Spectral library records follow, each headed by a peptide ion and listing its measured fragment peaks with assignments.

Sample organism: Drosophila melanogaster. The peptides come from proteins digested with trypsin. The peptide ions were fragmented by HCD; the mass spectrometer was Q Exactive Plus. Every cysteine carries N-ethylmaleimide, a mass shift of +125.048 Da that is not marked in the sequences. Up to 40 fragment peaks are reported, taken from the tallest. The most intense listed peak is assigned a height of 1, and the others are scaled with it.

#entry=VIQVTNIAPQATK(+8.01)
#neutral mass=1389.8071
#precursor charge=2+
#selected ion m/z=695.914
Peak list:
101.072[0.65] immonium Q
102.056[0.29]
110.072[0.41]
120.081[0.61]
129.103[0.66]
136.076[0.53]
137.117[0.78] y1-H2O
147.113[0.24]
155.127[0.38] y1
173.129[0.22] internal VT-CO
175.119[0.20]
185.128[0.27] internal IA
185.165[0.79] a2
186.124[0.42]
187.144[0.16]
199.181[0.19]
200.140[0.33] internal QV-CO
201.124[0.17] internal VT
213.160[0.52] b2
214.119[0.45]
215.139[0.21]
226.119[0.16] internal PQ
228.134[0.38] internal QV
242.150[0.23] internal IQ
327.204[0.19]
341.146[0.25]
341.219[1.00] b3
440.287[0.19] b4
481.205[0.34]
552.324[0.75] y5
580.830[0.44] y11-H2O^2
610.360[0.78]
623.360[0.68] y6
681.331[0.23]
736.445[0.19] y7
798.471[0.15]
850.488[0.31] y8
951.535[0.77] y9
1050.604[0.48] y10
1178.668[0.22] y11
Estimated confidence: very strong

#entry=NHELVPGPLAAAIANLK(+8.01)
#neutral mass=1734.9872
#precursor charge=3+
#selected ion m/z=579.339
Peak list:
120.081[0.45]
129.103[0.14]
136.076[0.19]
137.117[0.10] y1-H2O
155.082[0.09] internal PG
155.127[0.09] y1
173.129[0.11]
175.119[0.10]
183.149[0.18] internal PL-CO
185.128[0.11] internal LA
201.124[0.11]
211.144[0.12] internal PL
213.087[0.10]
233.165[0.24]
252.109[0.12] b2
261.160[0.15]
337.224[0.23]
365.218[0.12] internal PGPL
374.193[0.11] b7^2
381.152[0.12] b3
382.254[0.16] y3
422.720[0.39] b8^2
436.257[0.12] internal PGPLA
453.291[0.25] y4
479.262[0.21] b9^2
494.236[0.31] b4
495.315[0.17] y10^2
502.274[0.12]
514.781[0.20] b10^2
565.310[0.13] a5
566.376[0.32] y5
572.353[0.16] y12^2
593.305[0.98] b5
637.413[0.50] y6
688.353[0.15]
708.450[0.68] y7
747.379[1.00] b7
779.487[0.69] y8
892.572[0.17] y9
899.501[0.10]
Estimated confidence: very strong